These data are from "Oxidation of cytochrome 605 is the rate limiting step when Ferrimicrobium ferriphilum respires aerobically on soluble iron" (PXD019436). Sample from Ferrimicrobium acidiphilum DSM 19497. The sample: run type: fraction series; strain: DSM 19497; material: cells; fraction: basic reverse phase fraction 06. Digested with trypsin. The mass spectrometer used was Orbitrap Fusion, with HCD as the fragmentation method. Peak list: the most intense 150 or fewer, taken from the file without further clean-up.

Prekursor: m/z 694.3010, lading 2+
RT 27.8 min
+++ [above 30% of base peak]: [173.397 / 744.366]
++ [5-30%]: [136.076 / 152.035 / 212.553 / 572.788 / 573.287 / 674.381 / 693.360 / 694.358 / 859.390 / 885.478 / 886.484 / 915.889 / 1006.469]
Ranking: {"MSYFDPQTNER": "fairly confident"}
Modified residues: none | Formula: C59H86N16O21S | Calculated monoisotopic mass: 1386.5874 Da | Matched intensity: 28% | From protein: Glycine--tRNA ligase (glyQS, A0A0D8FUN0) | Neutral mass: 1386.587 Da
Interpreted peaks: y6 (744.366), y7 (859.390), y8 (1006.469), immonium Y (136.076)